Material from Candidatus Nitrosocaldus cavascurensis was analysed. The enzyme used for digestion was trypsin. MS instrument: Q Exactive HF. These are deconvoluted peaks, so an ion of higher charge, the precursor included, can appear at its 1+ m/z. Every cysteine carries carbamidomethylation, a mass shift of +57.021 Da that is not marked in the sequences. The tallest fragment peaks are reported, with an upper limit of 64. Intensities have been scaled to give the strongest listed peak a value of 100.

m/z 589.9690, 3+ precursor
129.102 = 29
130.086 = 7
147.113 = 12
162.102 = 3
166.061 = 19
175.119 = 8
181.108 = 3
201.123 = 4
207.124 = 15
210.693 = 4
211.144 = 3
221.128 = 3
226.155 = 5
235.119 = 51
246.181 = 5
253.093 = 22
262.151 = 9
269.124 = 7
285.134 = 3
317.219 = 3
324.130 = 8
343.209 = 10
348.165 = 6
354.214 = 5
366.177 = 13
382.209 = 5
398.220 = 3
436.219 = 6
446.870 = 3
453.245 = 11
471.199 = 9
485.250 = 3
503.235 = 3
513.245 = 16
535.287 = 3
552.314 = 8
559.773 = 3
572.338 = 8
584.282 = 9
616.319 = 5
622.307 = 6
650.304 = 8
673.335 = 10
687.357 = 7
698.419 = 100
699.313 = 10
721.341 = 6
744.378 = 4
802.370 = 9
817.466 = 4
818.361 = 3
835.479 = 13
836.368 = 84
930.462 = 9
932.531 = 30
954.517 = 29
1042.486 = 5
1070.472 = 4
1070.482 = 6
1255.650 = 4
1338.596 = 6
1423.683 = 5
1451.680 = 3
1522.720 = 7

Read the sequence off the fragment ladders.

Converting the precursor at m/z 589.9690 (3+) to neutral mass gives 1766.885 Da.

In the y series, reading runs from the C-terminus and begins at water plus a proton (19.018):
y1 147.113: +128.095 = K
y2 246.181: +99.068 = V
y3 317.219: +71.038 = A
y? 698.419: +381.200 = a gap of unknown composition
y? 835.479: +137.060 = H
y? 932.531: +97.052 = P
y? 1255.650: +323.119 = maybe H + W; order not shown
Subtracting the last y ion from MH+: 512.24 = a gap of unknown composition

Series: b; read from: N-terminus; start: a proton (1.007):
b2 253.093: +252.086 = maybe D + H; order not shown
b3 366.177: +113.084 = L/I
b4 513.245: +147.068 = F
b5 650.304: +137.059 = H
b6 721.341: +71.037 = A
b7 836.368: +115.027 = D
b9 1070.482: +234.114 = maybe A + Y, or F + S, or H + P; order not shown
b? 1338.596: +268.114 = maybe H + M; order not shown
b? 1451.680: +113.084 = L/I
b? 1522.720: +71.040 = A
From the final b ion to the whole peptide (MH+ minus water): 227.16 = maybe K + V; order not shown

These steps get as far as <gap 252.086>LFHADPH<gap 268.114>LAVK, leaving the gaps open. I and L are not distinguished.

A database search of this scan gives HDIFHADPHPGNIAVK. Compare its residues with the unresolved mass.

HD weighs 252.086, for the gap of 252.086.
PGN weighs 268.117, for the gap of 268.114.
Whole peptide: calculated 1766.885 Da, measured 1766.885.

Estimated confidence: very high
Interpreted peaks:
129.102	y1-H2O
130.086	y1-NH3
147.113	y1
207.124	int PH-CO
235.119	int PH
246.181	y2
253.093	b2
269.124	int PGN
285.134	int FH
317.219	y3
324.130	int HAD
348.165	b3-H2O
366.177	b3
382.209	int PGNI
398.220	int IFH
453.245	int PGNIA
471.199	int FHAD
485.250	a4
503.235	int PHPGN
513.245	b4
552.314	int PGNIAV
616.319	int PHPGNI
622.307	a5
650.304	b5
698.419	y7
721.341	b6
818.361	b7-H2O
835.479	y8
836.368	b7
932.531	y9
1042.486	a9
1070.482	b9
1255.650	y12
1338.596	b12
1423.683	a13
1451.680	b13
1522.720	b14